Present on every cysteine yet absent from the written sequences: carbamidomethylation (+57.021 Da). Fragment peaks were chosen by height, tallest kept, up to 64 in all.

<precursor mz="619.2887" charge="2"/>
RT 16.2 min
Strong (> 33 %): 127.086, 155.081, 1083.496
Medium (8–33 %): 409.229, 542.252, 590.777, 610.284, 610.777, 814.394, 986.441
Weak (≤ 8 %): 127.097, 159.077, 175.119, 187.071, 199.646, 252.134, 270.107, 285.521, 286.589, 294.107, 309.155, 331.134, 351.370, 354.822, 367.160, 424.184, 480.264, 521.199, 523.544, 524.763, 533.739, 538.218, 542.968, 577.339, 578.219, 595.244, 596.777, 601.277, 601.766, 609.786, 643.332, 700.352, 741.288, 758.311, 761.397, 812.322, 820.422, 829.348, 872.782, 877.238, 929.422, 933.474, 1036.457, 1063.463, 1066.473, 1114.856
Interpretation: GPPGDNGYAPHR
P(correct): 0.99
Other candidates: nothing close
Formula: C53H76N18O17
Calculated mass: 1236.5636 Da
Matched intensity: 90%
Order not fixed by the main ion series: P10-H11
Interpreted peaks: a2 at 127.09, b2 at 155.08, y1 at 175.12, b3 at 252.13, PGD internal at 270.11, b4 at 309.16, PPGD internal at 367.16, y3 at 409.23, b5 at 424.18, y4 at 480.26, b6-17 at 521.20, y10-17^2 at 533.74, y10^2 at 542.25, b7-17 at 578.22, y11^2 at 590.78, b7 at 595.24, prec-18^2 at 610.28, prec-17^2 at 610.78, y5 at 643.33, y6 at 700.35, b8-17 at 741.29, b8 at 758.31, b9-17 at 812.32, y7 at 814.39, b9 at 829.35, y8 at 929.42, y9 at 986.44, b11 at 1063.46, y10-17 at 1066.47, y10 at 1083.50

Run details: The sample: run type: standard. Dissociation method: HCD. Origin: chemical peptide synthesis.